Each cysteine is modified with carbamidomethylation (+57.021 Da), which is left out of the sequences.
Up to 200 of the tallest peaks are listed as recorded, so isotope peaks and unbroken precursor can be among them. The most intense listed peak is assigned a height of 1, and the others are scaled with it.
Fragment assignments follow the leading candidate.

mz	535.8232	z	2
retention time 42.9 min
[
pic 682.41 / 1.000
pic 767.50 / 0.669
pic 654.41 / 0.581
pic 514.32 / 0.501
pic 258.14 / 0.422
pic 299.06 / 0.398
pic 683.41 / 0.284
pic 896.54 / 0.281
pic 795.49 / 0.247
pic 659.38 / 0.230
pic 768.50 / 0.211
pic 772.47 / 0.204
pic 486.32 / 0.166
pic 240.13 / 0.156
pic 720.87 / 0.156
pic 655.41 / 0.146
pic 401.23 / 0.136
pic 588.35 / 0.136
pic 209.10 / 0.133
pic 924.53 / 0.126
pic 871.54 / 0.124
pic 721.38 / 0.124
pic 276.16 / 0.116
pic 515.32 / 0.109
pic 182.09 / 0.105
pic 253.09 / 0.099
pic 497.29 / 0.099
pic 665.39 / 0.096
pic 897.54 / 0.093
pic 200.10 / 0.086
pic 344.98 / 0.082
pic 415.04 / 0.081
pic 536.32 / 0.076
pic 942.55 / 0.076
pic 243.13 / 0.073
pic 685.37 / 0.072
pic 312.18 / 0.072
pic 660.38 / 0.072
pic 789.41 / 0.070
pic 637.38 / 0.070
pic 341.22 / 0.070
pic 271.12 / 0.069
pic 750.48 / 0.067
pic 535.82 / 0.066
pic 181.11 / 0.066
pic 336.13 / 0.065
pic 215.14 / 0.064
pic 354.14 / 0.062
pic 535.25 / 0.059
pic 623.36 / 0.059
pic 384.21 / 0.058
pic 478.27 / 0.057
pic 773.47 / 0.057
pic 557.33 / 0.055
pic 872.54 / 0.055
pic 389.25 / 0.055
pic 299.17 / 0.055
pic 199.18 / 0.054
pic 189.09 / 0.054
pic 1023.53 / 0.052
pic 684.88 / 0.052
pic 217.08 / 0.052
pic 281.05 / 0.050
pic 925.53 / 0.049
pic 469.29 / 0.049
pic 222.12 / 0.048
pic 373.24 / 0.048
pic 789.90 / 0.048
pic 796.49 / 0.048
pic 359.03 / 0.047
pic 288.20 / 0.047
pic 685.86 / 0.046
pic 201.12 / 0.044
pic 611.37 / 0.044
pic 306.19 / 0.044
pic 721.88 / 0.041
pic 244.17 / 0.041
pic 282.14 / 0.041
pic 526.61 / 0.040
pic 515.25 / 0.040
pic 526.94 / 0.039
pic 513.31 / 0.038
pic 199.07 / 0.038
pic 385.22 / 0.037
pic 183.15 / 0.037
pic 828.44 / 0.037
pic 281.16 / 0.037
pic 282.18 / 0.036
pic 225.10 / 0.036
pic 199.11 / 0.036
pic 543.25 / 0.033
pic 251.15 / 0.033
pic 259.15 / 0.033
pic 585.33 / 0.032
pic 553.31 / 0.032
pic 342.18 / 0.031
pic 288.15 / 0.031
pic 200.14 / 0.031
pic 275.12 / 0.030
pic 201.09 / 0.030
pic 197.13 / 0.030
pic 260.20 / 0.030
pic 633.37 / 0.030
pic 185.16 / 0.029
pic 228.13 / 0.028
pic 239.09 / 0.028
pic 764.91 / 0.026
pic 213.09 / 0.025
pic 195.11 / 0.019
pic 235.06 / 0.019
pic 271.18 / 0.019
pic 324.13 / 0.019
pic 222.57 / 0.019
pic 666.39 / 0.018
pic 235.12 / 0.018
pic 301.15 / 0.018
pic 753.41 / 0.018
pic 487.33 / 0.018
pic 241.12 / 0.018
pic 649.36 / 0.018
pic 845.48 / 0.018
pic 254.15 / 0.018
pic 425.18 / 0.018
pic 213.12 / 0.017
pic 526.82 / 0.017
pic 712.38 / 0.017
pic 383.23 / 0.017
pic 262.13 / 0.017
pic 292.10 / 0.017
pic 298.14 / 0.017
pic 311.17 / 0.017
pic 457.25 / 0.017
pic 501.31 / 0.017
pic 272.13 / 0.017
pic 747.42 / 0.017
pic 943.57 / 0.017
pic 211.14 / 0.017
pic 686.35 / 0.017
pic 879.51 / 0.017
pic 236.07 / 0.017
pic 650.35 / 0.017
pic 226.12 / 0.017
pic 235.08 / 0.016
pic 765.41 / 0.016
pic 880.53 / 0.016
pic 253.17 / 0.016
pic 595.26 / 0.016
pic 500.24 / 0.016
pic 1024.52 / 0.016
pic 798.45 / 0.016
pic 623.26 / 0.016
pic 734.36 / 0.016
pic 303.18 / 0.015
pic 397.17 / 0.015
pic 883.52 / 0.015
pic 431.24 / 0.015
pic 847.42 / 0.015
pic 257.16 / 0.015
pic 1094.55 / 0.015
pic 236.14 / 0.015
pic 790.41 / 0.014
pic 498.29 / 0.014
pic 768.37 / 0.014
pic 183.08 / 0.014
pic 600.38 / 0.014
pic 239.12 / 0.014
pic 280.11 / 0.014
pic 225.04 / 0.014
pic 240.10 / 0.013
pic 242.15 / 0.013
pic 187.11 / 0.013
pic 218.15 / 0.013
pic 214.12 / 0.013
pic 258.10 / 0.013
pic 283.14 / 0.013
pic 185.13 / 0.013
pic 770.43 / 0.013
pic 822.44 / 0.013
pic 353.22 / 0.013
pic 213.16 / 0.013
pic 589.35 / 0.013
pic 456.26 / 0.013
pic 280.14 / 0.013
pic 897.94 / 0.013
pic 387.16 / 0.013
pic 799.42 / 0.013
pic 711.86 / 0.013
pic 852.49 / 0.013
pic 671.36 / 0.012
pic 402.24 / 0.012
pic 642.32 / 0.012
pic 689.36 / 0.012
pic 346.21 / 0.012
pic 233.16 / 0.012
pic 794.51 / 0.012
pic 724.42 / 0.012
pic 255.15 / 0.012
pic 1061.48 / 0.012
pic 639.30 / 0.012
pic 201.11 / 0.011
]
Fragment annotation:
y2-H2O: 258.14
y2-H2O 13C: 259.15
b2-NH3: 271.12
b2-NH3 13C: 272.13
y2: 276.16
int(LPA): 282.18
b2: 288.15
b5 2+: 306.19
a3: 373.24
b3-NH3: 384.21
b3: 401.23
a4: 486.32
a4 13C: 487.33
b4-NH3: 497.29
b4-NH3 13C: 498.29
b4: 514.32
b4 13C: 515.32
precursor-H2O 2+: 526.82
precursor 2+: 535.82
precursor 2+ 13C: 536.32
y5: 557.33
b5: 611.37
a6: 654.41
a6 13C: 655.41
b6-NH3: 665.39
b6-NH3 13C: 666.39
b6: 682.41
b6 13C: 683.41
a7: 767.50
a7 13C: 768.50
b7: 795.49
b7 13C: 796.49
a8: 896.54
a8 13C: 897.54
b8: 924.53
b8 13C: 925.53
Sequence: RMLLPAIEK, 0.99
PTMs: none
Molecular formula: C48H87N13O12S
Calculated monoisotopic mass: 1069.6318 Da
Bond coverage: 7 of 8
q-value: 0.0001
Protein: Cytoplasmic dynein 2 heavy chain 1 (LMXM_27_1750, E9AZ75)
Position in protein: 744-752
Neutral mass: 1069.632 Da

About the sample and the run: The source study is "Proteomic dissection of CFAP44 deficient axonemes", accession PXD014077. The biological material was derived from Leishmania mexicana MHOM/GT/2001/U1103. Protein digestion was performed with trypsin. Spectra from Q Exactive, fragmentation method HCD.